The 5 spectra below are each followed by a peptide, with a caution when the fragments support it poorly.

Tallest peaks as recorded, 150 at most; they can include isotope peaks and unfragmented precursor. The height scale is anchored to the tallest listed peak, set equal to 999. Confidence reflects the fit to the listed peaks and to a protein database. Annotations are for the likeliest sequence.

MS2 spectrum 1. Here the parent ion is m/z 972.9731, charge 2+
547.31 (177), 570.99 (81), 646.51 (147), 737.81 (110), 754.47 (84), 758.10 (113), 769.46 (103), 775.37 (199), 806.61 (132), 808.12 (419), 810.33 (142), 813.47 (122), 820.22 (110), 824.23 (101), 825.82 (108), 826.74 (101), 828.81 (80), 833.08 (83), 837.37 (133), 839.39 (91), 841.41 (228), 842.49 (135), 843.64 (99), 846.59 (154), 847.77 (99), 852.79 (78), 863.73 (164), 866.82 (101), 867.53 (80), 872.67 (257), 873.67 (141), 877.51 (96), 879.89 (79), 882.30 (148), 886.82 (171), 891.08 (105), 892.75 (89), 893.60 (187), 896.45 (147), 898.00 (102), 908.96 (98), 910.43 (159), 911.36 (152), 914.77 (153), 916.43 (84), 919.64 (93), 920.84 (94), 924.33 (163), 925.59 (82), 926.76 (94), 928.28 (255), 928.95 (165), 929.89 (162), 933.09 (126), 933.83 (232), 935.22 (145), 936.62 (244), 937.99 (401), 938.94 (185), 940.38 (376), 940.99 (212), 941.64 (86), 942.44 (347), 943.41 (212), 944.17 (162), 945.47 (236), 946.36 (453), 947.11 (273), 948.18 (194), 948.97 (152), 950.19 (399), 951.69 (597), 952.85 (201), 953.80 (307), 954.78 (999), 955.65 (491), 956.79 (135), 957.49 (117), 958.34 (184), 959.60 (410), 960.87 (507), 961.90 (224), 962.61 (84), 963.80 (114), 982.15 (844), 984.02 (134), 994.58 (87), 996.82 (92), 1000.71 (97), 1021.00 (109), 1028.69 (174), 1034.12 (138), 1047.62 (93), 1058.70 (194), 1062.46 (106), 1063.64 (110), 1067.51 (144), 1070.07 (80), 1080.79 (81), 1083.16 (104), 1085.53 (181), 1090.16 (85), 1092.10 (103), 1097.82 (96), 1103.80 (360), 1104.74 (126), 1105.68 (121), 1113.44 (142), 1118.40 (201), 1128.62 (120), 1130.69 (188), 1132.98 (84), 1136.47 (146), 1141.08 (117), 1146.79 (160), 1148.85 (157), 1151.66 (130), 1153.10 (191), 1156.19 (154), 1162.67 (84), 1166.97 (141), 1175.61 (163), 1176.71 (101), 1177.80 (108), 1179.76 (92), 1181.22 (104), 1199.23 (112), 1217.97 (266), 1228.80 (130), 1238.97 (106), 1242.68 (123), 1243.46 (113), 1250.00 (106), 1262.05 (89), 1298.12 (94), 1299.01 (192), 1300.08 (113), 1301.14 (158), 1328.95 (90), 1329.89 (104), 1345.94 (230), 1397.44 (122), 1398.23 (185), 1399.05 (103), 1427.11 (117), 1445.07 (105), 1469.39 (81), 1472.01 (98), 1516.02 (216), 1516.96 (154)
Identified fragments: 646.51 -> y_6; 846.59 -> y_8 +AE; 1103.80 -> y_11 +GAE; 1345.94 -> y_13 +QN; 1516.02 -> y_15 +GL; 808.12 -> y_16^2+ +V; 1299.01 -> b_13; 951.69 -> b_10-H2O; 1080.79 -> b_11-H2O; 963.80 -> precursor-H2O^2+; 847.77 -> y_8 13C; 952.85 -> b_10-H2O 13C; 1104.74 -> y_11 13C; 1300.08 -> b_13 13C; 1516.96 -> y_15 13C
Possible peptides:
1. SLEVGLQNGAEAEVADDAR selected as M+1 (confident, 99%)
Modified residues: none
Matched intensity: 13%
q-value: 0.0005

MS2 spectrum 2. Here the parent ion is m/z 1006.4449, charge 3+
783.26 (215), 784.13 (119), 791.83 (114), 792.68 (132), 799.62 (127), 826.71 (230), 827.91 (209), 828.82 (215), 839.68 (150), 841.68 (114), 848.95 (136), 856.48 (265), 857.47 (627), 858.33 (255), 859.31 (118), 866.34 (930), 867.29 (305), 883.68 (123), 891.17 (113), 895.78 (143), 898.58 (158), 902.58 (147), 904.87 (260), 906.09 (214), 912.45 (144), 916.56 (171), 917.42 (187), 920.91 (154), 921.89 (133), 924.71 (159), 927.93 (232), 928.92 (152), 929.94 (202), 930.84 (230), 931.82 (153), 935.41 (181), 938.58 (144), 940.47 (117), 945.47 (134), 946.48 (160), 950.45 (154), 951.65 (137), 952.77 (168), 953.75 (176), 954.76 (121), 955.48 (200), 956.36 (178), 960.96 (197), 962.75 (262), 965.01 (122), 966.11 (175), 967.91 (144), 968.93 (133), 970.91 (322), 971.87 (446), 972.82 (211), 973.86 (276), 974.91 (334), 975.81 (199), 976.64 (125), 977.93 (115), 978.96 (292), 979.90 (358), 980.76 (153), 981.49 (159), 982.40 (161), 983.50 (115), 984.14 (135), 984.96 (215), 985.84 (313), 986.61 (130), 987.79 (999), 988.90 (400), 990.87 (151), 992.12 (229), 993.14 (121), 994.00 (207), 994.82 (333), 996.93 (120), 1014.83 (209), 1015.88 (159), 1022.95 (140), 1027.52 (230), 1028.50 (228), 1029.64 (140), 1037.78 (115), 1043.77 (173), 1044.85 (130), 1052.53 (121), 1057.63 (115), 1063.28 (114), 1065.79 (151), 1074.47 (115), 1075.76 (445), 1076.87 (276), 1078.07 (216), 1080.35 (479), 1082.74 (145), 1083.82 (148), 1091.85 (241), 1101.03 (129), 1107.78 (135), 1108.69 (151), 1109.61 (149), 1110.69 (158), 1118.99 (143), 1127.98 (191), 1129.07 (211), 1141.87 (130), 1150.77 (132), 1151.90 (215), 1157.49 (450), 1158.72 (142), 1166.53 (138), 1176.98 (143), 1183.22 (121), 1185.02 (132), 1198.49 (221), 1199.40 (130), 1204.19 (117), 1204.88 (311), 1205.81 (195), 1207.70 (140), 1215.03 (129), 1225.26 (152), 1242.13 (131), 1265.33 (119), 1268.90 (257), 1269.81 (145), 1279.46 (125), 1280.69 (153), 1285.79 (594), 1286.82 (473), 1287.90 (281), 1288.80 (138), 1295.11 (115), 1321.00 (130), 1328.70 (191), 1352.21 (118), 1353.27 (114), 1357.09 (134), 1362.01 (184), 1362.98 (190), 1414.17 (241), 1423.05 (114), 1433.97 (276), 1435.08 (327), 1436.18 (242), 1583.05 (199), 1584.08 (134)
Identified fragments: none
Possible peptides: unassigned

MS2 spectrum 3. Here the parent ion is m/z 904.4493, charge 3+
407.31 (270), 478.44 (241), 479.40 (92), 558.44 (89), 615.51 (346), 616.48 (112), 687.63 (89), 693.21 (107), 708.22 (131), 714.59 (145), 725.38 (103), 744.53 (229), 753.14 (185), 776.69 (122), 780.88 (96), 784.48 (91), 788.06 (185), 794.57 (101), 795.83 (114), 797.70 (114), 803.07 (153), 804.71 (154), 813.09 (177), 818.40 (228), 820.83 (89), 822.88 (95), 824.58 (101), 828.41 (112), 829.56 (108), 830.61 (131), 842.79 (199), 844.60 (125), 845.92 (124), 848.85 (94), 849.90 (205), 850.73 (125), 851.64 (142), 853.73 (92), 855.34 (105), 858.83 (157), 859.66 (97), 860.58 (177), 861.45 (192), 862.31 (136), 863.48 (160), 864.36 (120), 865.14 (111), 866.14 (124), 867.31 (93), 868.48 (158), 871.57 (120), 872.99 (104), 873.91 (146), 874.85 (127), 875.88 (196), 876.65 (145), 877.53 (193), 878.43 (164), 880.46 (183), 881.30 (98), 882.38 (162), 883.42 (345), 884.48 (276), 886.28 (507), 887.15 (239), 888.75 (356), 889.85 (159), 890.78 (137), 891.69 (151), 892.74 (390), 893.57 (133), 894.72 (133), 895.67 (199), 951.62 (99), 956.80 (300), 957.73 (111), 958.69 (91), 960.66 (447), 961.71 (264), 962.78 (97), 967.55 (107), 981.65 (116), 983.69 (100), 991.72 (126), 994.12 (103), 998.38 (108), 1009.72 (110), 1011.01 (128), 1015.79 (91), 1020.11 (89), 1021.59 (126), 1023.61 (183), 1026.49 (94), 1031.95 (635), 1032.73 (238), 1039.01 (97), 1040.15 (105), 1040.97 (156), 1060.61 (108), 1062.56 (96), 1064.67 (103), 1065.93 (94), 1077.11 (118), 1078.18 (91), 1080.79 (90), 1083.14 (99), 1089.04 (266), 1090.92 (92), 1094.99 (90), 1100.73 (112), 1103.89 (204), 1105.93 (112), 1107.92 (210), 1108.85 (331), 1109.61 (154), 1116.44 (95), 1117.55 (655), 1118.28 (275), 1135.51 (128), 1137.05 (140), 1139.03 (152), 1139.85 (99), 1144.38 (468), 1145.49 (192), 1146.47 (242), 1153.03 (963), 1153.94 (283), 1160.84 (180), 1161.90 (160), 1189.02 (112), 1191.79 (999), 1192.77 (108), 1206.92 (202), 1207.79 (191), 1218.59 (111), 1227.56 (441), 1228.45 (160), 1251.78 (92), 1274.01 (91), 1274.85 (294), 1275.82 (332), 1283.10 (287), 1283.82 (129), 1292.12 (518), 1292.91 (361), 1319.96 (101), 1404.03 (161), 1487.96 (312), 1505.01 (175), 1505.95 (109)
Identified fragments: 407.31 -> y_3 +PYK; 478.44 -> y_4 +A; 615.51 -> y_5 +H; 714.59 -> y_6 +V; 956.80 -> y_8 +NQ; 1160.84 -> y_10 +GF; 1275.82 -> y_11 +N[Deamidated]; 803.07 -> y_14^2+ +VTE; 983.69 -> y_17^2+ +TIF; 1031.95 -> y_18^2+ +P; 1146.47 -> y_20^2+ +NN; 1227.56 -> y_21^2+ +Y; 1292.12 -> y_22^2+ +E; 960.66 -> b_8; 1206.92 -> b_10 +FV; 776.69 -> b_13^2+ +TEN[Deamidated]; 1117.55 -> b_19^2+; 1153.03 -> b_20^2+ +A; 1108.85 -> b_19-H2O^2+; 1144.38 -> b_20-H2O^2+; 479.40 -> y_4 13C; 616.48 -> y_5 13C; 957.73 -> y_8 13C; 961.71 -> b_8 13C; 1161.90 -> y_10 13C; 1207.79 -> b_10 13C
Possible peptides:
1. KEYNNPTIFVTEN[Deamidated]GFNQVHAPYK (leaning, 80%)
2. KEYNN[Deamidated]PTIFVTENGFNQVHAPYK (doubtful, 5%)
3. something else (doubtful, 15%)

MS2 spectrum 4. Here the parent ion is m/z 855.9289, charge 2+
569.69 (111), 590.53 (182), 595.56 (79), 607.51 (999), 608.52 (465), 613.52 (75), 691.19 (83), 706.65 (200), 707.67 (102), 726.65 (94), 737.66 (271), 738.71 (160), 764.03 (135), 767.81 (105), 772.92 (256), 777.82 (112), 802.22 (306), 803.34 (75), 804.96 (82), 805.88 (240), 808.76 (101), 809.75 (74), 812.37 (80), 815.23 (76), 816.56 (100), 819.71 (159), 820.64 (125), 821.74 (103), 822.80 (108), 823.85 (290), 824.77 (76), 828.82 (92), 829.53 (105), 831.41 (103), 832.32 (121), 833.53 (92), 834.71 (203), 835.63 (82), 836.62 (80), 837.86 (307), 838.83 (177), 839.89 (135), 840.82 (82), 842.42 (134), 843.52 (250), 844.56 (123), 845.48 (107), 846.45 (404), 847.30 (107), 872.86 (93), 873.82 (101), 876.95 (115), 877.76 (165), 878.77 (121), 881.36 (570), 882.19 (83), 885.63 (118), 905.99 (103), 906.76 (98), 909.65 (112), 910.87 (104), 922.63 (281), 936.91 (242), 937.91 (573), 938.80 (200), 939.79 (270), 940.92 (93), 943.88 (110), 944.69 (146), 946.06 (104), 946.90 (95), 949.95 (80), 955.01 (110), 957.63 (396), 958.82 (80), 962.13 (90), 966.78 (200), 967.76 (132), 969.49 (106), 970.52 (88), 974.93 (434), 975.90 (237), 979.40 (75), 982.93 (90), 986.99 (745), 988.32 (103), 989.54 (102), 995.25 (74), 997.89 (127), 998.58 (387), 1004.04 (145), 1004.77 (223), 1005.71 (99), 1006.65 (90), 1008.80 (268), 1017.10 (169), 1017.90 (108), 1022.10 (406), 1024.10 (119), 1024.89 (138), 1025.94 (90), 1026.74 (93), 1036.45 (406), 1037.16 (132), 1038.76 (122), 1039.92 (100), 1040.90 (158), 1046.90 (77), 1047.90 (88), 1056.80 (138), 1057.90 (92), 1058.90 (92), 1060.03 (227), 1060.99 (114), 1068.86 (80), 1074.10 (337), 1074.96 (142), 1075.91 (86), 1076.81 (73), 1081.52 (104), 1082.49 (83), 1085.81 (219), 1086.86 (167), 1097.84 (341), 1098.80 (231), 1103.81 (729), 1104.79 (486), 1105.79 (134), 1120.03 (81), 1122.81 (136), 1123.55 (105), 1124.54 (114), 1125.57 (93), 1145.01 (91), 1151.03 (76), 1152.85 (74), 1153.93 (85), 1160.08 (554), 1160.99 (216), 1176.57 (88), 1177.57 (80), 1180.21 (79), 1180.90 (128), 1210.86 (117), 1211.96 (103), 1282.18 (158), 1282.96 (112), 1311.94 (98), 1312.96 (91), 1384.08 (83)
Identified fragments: none
Possible peptides: unknown

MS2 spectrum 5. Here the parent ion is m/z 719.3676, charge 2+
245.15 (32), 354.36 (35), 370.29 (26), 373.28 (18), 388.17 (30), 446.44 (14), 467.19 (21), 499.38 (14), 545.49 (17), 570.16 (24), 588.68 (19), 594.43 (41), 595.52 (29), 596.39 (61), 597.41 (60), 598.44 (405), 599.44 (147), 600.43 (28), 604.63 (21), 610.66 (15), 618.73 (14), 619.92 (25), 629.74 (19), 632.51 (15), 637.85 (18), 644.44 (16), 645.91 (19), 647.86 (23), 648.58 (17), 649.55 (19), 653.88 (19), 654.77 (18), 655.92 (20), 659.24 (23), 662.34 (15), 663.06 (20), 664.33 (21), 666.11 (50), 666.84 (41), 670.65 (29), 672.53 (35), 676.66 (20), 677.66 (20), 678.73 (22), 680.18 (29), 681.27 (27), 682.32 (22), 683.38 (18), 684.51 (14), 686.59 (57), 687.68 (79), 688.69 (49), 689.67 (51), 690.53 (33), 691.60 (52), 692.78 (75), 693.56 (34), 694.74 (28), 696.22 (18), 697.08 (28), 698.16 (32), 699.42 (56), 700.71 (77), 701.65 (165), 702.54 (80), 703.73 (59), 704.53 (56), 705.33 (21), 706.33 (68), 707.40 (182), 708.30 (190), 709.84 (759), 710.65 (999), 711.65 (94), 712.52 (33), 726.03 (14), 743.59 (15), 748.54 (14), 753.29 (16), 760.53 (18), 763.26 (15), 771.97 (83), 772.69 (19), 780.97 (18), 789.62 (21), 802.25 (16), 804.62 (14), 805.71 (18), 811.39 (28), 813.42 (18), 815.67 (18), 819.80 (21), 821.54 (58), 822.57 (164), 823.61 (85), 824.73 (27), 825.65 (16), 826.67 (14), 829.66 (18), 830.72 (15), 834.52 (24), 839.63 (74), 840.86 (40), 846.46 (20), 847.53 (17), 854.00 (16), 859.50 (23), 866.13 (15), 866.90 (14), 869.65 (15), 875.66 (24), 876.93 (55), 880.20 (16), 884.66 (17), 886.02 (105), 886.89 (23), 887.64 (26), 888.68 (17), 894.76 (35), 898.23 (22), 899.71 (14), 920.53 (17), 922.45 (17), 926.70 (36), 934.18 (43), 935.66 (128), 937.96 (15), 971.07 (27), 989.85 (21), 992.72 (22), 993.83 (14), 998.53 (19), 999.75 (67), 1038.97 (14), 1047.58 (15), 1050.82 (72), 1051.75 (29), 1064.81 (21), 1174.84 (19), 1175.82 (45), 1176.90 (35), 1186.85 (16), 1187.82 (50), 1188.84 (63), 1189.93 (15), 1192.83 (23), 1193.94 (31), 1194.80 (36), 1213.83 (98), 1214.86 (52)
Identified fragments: none
Possible peptides: unassigned

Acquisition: Sample source (organism): Selaginella moellendorffii. Digestion of the proteins employed trypsin. For these measurements the instrument was Orbitrap Fusion Lumos. Expect fragment mass errors of up to 0.5 m/z.